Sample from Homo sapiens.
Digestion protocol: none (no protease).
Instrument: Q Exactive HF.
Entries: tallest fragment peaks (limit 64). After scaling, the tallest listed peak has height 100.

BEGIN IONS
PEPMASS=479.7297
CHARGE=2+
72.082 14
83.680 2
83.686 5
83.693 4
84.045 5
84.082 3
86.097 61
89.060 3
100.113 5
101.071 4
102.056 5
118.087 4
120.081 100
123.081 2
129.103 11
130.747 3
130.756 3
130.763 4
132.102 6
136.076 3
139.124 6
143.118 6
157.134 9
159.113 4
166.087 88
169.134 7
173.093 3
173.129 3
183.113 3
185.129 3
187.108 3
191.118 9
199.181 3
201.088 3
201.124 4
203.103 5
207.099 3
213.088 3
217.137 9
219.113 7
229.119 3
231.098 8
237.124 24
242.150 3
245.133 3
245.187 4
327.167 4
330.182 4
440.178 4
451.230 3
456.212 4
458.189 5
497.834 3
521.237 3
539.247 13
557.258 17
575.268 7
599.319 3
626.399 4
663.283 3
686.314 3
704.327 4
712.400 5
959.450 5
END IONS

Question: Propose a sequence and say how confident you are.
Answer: TETGSVFAF
Confidence: 0.99

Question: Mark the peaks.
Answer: 166.087 y1, 237.124 y2, 231.098 b2, 575.268 b6, 219.113 y2-H2O, 213.088 b2-H2O, 458.189 b5-H2O, 557.258 b6-H2O, 704.327 b7-H2O, 203.103 a2, 159.113 int(SV-CO), 187.108 int(SV), 72.082 imm. V, 84.045 imm. E-H2O, 102.056 imm. E, 120.081 imm. F

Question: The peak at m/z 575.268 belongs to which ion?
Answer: That's b6 at m/z 575.268, in other words the first 6 residues (TETGSV), charge 1+.